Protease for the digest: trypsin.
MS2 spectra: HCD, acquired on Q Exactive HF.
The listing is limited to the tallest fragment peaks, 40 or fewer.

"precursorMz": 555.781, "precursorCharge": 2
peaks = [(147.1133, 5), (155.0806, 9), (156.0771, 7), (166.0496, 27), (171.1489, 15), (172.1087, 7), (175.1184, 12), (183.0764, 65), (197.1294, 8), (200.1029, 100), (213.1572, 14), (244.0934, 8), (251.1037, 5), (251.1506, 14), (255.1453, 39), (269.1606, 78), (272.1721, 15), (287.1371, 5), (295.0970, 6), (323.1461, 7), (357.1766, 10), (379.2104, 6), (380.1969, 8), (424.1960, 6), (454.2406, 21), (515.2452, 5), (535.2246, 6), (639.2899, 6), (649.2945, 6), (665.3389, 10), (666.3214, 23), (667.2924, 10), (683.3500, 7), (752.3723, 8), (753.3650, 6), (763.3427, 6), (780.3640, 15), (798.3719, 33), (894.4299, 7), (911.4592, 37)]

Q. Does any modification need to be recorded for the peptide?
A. No reportable modification.

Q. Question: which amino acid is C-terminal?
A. Leucine or isoleucine, L/I.

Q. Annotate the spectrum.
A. y2 +HL 269.1606 | y4 +GQ 454.2406 | y6 +QT 683.3500 | y7 +D 798.3719 | y8 +L 911.4592 | b2 +AQ 200.1029 | y2-H2O 251.1506 | y3-H2O 379.2104 | y3-NH3 380.1969 | y6-H2O 665.3389 | y6-NH3 666.3214 | y7-H2O 780.3640 | y8-NH3 894.4299 | b2-NH3 183.0764 | a2 172.1087 | int(DQ) 244.0934 | int(QTG) 287.1371 | int(GQH) 323.1461 | int(QLD) 357.1766 | int(TGQH) 424.1960

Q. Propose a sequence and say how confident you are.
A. AQLDQTGQHL (confidence 99%)

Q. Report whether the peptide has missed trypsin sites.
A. No missed sites.

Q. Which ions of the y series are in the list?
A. y2, y4, y6, y7 and y8.